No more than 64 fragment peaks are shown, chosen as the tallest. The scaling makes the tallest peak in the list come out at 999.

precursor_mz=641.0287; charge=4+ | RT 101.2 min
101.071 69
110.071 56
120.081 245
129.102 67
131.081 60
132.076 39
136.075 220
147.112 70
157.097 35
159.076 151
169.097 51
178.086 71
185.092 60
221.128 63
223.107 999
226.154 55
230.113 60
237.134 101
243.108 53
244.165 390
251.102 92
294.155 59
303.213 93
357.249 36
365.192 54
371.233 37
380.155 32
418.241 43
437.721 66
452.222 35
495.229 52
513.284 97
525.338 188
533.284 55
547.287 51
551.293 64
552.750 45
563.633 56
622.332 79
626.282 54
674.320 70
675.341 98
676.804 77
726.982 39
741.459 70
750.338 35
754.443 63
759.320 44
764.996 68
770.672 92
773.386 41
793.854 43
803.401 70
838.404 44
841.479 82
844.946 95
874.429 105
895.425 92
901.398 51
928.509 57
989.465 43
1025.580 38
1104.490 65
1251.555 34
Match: SYNQEHSQSFTFDDAQQEDRK selected as M+1 (fairly high, 90%)
Explained intensity: 53%
Bond coverage: 15 of 20
From protein: Chaperone Ric-8A (RIC8A, Q9NPQ8)
Protein positions: 24-44
Protein's organism: Homo sapiens
Neutral mass: 2560.086 Da (M+1 peak)
Residues the ladder does not order: S1-Y2, N3-H6, S7-Q8
Matched peaks: 147.112 [y1], 303.213 [y2], 418.241 [y3], 547.287 [y4], 675.341 [y5], 803.401 [y6], 874.429 [y7], 437.721 [y7++], 989.465 [y8], 495.229 [y8++], 1104.490 [y9], 552.750 [y9++], 1251.555 [y10], 626.282 [y10++], 676.804 [y11++], 750.338 [y12++], 793.854 [y13++], 901.398 [y15++], 770.672 [y19+++], 251.102 [b2], 380.155 [b6++], 129.102 [y1-H2O], 223.107 [a2], 243.108 [int(NQ)], 101.071 [immonium Q], 110.071 [immonium H], 120.081 [immonium F], 136.075 [immonium Y]

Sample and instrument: The material is from Homo sapiens. The sample: material: cell line; strain: TYKNUCP. Enzyme: trypsin. The technique used to fragment the peptides was HCD.